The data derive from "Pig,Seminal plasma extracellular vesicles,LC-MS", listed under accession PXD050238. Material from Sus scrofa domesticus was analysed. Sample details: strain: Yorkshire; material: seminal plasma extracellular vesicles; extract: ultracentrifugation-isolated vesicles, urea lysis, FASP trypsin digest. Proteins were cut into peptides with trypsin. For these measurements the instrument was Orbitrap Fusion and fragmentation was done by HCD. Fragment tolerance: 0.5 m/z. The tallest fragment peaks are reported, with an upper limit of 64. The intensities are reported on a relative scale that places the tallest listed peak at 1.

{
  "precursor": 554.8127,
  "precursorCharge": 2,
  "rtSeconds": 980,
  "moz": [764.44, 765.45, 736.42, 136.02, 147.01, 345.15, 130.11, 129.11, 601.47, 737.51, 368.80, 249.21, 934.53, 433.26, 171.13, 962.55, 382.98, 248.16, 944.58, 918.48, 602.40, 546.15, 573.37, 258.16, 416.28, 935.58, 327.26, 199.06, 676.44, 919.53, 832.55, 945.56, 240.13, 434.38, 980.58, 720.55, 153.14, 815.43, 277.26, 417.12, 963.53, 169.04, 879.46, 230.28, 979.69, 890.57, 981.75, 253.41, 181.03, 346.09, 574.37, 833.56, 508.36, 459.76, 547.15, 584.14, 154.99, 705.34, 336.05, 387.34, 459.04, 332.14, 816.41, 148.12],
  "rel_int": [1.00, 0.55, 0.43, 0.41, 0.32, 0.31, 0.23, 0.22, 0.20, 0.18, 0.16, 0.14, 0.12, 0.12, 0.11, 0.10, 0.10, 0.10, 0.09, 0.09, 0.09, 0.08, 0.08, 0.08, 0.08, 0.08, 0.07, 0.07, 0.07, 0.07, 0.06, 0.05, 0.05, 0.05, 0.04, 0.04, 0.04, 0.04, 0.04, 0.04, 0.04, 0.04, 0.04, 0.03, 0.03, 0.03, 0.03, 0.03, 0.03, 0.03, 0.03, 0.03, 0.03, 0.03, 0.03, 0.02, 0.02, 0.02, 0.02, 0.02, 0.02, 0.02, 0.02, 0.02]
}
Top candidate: YLRPAYPTK
Probability correct: 0.99
Other contenders: nothing close
Mods: none
Chemical formula: C53H81N13O13
Theoretical neutral mass: 1107.6077 Da
Share of listed intensity explained: 68%
Observed mass: 1107.611 Da
Order not shown by the fragments: Y1-L2, P4-A5
What each peak is:
147.01 y1
248.16 y2
345.15 y3
508.36 y4
676.44 y6
832.55 y7
277.26 b2
433.26 b3
601.47 b5
764.44 b6
382.98 b6^2
962.55 b8
129.11 y1-18
130.11 y1-17
327.26 y3-18
815.43 y7-17
416.28 b3-17
944.58 b8-18
249.21 a2
573.37 a5
736.42 a6
934.53 a8
434.38 b3 M+1
602.40 b5 M+1
765.45 b6 M+1
816.41 y7-17 M+1
963.53 b8 M+1